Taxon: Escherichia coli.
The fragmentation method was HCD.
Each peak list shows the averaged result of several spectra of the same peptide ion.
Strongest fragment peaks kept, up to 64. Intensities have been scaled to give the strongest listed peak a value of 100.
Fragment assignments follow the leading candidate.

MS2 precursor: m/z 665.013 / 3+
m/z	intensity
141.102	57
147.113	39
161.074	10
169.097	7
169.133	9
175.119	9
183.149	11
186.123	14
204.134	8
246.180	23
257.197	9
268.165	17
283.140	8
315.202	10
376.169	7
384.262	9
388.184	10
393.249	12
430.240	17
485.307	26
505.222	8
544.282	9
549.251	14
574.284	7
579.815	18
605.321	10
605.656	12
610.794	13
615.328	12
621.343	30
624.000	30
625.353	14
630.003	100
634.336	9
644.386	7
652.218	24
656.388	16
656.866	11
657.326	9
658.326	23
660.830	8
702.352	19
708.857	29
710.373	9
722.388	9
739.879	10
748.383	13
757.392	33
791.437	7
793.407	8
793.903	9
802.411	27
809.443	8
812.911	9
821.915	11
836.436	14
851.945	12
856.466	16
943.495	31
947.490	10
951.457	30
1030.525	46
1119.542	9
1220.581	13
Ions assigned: y1 147.113, y5 621.343, y8 951.457, y2 246.180, y7 836.436, y3 393.249, y6 722.388, y12²⁺ 660.830
Hits:
1. KVVMT[+114.0429]GPSKDNTPMFVK: 0.99
Modified residues: a diglycine remnant of ubiquitin on T5
Molecular formula: C87H145N23O26S2
Calculated mass: 1992.0173 Da
Matched intensity: 15%
Bond coverage: 8 of 16
Protein: Glyceraldehyde-3-phosphate dehydrogenase A (gapA, P0A9B2)
Location: 116-132
Protein's organism: Escherichia coli
Order not shown by the fragments: K1-T5, G6-K9, P13-M14